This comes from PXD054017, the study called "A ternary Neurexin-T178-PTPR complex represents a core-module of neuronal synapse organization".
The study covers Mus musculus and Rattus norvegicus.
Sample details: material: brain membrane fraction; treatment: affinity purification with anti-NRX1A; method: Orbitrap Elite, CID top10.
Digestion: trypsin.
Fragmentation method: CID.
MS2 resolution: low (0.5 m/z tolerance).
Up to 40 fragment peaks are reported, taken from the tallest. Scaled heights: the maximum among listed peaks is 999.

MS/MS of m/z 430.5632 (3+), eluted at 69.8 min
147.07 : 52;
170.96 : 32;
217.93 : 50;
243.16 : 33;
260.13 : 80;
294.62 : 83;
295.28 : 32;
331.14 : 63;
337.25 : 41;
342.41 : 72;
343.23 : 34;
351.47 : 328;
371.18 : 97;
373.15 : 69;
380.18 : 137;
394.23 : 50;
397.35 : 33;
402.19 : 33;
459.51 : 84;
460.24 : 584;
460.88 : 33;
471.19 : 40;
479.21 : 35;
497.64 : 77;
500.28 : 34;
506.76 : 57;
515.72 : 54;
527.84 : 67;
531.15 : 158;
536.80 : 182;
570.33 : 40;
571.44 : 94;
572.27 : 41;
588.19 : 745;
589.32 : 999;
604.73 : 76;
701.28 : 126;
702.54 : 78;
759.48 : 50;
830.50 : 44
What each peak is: 147.07 = y(1) +K, 260.13 = y(2) +L, 373.15 = y(3) +L, 460.24 = y(4) +S, 589.32 = y(5) +E, 702.54 = y(6) +L, 759.48 = y(7) +G, 380.18 = y(7)²⁺, 830.50 = y(8) +A, 536.80 = y(10)²⁺ +LE, 217.93 = b(2) +GC[Carbamidomethyl], 331.14 = b(3) +L, 531.15 = b(5) +EA, 588.19 = b(6) +G, 294.62 = b(6)²⁺, 701.28 = b(7) +L, 459.51 = b(9)²⁺ +ES, 515.72 = b(10)²⁺ +L, 243.16 = y(2)-NH3, 371.18 = y(7)-H2O²⁺, 506.76 = b(10)-H2O²⁺, 351.47 = b(7)²⁺ or y(6)²⁺
Proposed peptide: GC[Carbamidomethyl]LEAGLESLLK
Assignment confidence: 99%
Elemental formula: C55H96N14O19S
Theoretical neutral mass: 1288.6697 Da
Mass error: -1.5 ppm
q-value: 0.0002
Stretches of unproven order: G1-C2